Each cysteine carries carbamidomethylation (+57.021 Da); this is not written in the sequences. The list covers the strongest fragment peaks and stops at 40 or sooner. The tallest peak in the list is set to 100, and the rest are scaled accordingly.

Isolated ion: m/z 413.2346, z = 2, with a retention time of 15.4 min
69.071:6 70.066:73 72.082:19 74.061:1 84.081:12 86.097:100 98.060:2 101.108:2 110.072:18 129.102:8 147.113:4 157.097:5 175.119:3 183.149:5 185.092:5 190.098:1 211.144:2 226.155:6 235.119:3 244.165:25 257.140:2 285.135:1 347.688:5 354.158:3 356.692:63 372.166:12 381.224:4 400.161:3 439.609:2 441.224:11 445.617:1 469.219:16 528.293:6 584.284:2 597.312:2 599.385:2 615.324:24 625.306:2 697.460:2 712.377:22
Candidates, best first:
- IPSFHPK (confidence 99%)
Modified residues: none | Precursor error: +0.2 ppm | Taxon: Myxococcus xanthus | Measured neutral mass: 824.455 Da | Order taken from the database: none
Peaks accounted for: imm. L/I 86.097, imm. P 70.066, y6^2 356.692, y2 244.165, y5 615.324, y6 712.377, imm. H 110.072, internal PSFH 469.219, imm. K-17 84.081, internal SFH 372.166, y1-18 129.102, y4 528.293, y2-18 226.155, y6-18^2 347.688, a2 183.149, internal PS-28 157.097, internal PS 185.092, y3 381.224, y1 147.113, internal SFH-18 354.158, internal HP 235.119, b2 211.144, imm. K 101.108, y5-18 597.312, internal FH-28 257.140, internal FH 285.135

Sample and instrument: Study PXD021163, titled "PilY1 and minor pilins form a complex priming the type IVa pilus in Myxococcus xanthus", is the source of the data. Organism(s): Myxococcus xanthus DK 1622. Sample conditions: strain: DK1622 derivative. Protein digestion was performed with trypsin. Spectrometer: Q Exactive.